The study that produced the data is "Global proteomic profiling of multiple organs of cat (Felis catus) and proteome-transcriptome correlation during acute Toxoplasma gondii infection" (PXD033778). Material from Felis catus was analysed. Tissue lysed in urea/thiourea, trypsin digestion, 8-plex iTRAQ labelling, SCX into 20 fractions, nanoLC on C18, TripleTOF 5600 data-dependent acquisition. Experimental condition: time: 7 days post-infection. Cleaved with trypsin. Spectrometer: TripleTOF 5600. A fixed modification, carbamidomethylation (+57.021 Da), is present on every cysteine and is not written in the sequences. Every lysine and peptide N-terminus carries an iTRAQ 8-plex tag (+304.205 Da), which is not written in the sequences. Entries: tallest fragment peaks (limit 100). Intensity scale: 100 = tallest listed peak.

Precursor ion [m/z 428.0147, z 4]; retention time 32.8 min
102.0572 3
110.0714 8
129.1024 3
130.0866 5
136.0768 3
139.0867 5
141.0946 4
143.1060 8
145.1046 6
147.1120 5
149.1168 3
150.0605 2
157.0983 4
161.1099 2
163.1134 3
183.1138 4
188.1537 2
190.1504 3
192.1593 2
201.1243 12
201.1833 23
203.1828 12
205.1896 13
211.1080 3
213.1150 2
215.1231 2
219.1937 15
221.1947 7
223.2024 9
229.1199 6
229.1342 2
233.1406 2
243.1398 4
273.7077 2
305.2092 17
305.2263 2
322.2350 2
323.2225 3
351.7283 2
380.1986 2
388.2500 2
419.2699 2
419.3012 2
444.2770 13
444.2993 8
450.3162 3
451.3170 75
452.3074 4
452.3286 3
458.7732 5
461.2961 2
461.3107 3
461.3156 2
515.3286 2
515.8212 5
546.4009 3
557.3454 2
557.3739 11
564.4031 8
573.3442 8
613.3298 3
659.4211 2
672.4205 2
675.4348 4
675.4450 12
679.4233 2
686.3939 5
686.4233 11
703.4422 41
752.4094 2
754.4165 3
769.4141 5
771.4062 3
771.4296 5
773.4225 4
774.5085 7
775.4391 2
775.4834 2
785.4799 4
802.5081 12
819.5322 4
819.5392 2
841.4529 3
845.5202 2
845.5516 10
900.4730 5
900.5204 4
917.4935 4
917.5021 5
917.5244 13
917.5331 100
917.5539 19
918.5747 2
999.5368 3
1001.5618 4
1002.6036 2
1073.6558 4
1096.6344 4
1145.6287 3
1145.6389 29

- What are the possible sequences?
  RLEVDIDIK [99%]

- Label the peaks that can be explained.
  internal EV-28 201.1243
internal EV-18 211.1080
internal EV 229.1199
y4-17(2+) 388.2500
y1 451.3170
b1 461.3156
b6(2+) 515.8212
a2 546.4009
b2-17 557.3739
y2 564.4031
a3 675.4450
y3 679.4233
b3-17 686.4233
b3 703.4422
y4-18 774.5085
y4-17 775.4834
b4-17 785.4799
b4 802.5081
b5-17 900.5204
b5 917.5331
b7 1145.6389